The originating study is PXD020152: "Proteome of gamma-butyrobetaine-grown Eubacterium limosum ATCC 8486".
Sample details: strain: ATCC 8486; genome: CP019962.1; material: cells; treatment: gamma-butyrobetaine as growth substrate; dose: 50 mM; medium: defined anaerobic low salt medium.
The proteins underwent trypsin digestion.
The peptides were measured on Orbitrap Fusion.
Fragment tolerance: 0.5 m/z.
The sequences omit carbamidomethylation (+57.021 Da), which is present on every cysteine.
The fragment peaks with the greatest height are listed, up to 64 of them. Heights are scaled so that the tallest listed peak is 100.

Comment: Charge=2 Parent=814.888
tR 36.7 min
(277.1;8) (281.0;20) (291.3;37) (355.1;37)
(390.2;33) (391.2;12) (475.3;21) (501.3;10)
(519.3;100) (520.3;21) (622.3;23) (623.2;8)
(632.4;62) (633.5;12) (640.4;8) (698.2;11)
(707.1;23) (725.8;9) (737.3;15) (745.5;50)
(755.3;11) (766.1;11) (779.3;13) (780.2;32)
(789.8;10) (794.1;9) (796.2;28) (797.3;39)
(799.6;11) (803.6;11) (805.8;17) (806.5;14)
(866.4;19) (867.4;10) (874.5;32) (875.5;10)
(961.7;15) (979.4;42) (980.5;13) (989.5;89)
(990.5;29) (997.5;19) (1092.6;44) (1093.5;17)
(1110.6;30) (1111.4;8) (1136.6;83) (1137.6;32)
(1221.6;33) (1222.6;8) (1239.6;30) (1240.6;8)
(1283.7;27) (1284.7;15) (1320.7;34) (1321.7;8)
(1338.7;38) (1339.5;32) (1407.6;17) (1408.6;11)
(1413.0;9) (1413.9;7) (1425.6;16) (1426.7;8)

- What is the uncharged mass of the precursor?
  (m/z − 1.00728) × 2 = 1627.761 Da.

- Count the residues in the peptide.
  The peptide has 14 residues.

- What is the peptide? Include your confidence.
  ESEFFDELLEVSGK (confident)

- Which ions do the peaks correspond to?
  m/z 519.3: y5
m/z 989.5: y9
m/z 1136.6: y10
m/z 632.4: y6
m/z 745.5: y7
m/z 1092.6: b9-H2O
m/z 979.4: b8-H2O
m/z 1338.7: b11
m/z 291.3: y3
m/z 1320.7: b11-H2O
m/z 390.2: y4
m/z 1221.6: b10-H2O
m/z 1339.5: b11 iso1
m/z 874.5: y8
m/z 1137.6: y10 iso1
m/z 1239.6: b10
m/z 1110.6: b9
m/z 990.5: y9 iso1
m/z 1283.7: y11
m/z 622.3: b5-H2O
m/z 707.1: y12++
m/z 520.3: y5 iso1
m/z 475.3: b4-H2O
m/z 997.5: b8
m/z 866.4: b7-H2O
m/z 1407.6: b12-H2O
m/z 805.8: parent-H2O++
m/z 1093.5: b9-H2O iso1
m/z 1425.6: b12
m/z 737.3: b6-H2O
m/z 1284.7: y11 iso1
m/z 980.5: b8-H2O iso1
m/z 391.2: y4 iso1
m/z 633.5: y6 iso1
m/z 755.3: b6
m/z 1408.6: b12-H2O iso1
m/z 875.5: y8 iso1
m/z 501.3: y5-H2O
m/z 867.4: b7-H2O iso1
m/z 1240.6: b10 iso1
m/z 623.2: b5-H2O iso1
m/z 1321.7: b11-H2O iso1
m/z 1111.4: b9 iso1
m/z 1426.7: b12 iso1
m/z 640.4: b5

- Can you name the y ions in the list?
  y3, y4, y5, y6, y7, y8, y9, y10, y11 and y12.

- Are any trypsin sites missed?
  Count: 0.